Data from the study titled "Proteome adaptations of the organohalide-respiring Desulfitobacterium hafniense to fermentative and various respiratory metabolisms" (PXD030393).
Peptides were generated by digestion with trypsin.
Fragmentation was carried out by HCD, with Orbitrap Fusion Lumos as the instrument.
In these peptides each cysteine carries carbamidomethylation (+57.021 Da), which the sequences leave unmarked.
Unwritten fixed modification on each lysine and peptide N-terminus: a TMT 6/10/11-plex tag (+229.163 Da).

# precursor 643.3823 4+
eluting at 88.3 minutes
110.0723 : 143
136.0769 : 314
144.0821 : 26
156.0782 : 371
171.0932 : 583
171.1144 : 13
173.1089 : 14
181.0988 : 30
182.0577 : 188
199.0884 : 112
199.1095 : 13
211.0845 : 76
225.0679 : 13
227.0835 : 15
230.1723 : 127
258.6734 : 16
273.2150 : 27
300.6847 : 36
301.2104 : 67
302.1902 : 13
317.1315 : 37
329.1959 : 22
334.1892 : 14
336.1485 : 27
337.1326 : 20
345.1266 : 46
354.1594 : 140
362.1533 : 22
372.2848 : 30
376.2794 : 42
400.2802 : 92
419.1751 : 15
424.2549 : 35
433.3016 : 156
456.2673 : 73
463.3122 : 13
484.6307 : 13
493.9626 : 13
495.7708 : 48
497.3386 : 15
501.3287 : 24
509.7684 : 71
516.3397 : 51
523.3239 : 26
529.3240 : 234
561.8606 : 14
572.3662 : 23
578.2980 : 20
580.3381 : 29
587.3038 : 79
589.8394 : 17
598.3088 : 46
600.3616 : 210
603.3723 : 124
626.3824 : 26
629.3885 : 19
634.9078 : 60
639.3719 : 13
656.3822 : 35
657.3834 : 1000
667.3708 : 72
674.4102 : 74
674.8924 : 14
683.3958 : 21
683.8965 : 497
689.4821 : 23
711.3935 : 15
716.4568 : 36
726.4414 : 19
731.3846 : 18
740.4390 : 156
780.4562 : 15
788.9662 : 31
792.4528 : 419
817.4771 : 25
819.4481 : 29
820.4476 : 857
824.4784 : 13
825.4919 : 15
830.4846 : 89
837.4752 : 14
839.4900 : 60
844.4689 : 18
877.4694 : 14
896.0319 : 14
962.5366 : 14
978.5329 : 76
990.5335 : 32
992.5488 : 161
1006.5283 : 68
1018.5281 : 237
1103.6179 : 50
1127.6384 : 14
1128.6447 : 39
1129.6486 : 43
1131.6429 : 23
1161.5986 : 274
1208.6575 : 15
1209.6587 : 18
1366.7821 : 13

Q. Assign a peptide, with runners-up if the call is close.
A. GHVIKEEDIPTLLSM(ox)GK (prob. 0.99)

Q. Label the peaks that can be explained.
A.
y1	376.2794
y2	433.3016
y3	580.3381
y4	667.3708
y4^2+	334.1892
y5	780.4562
y14^3+	683.3958
b2	424.2549
b3	523.3239
b5^2+	497.3386
b6^2+	561.8606
b7^2+	626.3824
b8	1366.7821
b8^2+	683.8965
b8^3+	456.2673
b9^2+	740.4390
b9^3+	493.9626
b10^2+	788.9662
b11^2+	839.4900
b12^2+	896.0319
y3-64	516.3397
y4-64	603.3723
y4-64^2+	302.1902
y5-64	716.4568
b8-18^2+	674.8924
b11-18^2+	830.4846
Imm-H	110.0723
whole tag	230.1723

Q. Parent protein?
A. Molybdopterin molybdenumtransferase (Dhaf_2761, B8FWH4), residues 34 to 50.

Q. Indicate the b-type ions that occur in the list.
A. b2, b3, b5, b6, b7, b8, b9, b10, b11 and b12.

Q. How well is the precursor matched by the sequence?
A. The deviation from the calculated m/z of 643.3762 is +9.4 ppm.